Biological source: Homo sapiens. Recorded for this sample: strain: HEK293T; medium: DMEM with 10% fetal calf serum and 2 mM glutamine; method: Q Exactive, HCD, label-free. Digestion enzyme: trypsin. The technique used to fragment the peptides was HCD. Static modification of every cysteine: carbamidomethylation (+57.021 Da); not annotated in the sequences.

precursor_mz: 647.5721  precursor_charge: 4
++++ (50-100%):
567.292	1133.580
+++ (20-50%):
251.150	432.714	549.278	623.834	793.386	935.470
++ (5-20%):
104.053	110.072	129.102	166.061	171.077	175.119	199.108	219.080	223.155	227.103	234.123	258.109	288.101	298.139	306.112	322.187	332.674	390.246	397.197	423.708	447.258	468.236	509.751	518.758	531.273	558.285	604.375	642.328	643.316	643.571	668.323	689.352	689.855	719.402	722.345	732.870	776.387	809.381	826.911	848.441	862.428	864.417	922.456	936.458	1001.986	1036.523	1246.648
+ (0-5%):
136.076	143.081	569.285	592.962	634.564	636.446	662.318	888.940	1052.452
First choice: LHAGSTPEAATSSMLPTSEDTLSKR
Match confidence: 99%
Share of listed intensity explained: 83% | Cleavages seen: 19 of 24 | Protein match: Zinc finger protein castor homolog 1 (CASZ1, Q86V15) | Measured neutral mass: 2586.259 Da | Residues whose order the peaks leave open: L1-H2, G4-T6, T21-L22, S23-K24
What each peak is: 175.119 y1 | 390.246 y3 | 604.375 y5 | 719.402 y6 | 848.441 y7 | 1133.580 y10 | 1246.648 y11 | 623.834 y11++ | 689.352 y12++ | 732.870 y13++ | 862.428 y16++ | 251.150 b2 | 322.187 b3 | 567.292 b6 | 332.674 b7++ | 793.386 b8 | 397.197 b8++ | 864.417 b9 | 432.714 b9++ | 935.470 b10 | 468.236 b10++ | 1036.523 b11 | 518.758 b11++ | 776.387 b16++ | 826.911 b17++ | 558.285 y10-H2O++ | 888.940 y17-H2O++ | 1001.986 y19-H2O++ | 549.278 b6-H2O | 423.708 b9-H2O++ | 509.751 b11-H2O++ | 223.155 a2 | 643.316 parent-NH3++++ | 143.081 internal AA | 199.108 internal TP | 219.080 internal SM | 227.103 internal PE | 288.101 internal SSM-H2O | 298.139 internal PEA | 306.112 internal SSM | 104.053 imm. M | 110.072 imm. H | 643.571 parent-NH3++++ iso1 | 689.855 y12++ iso1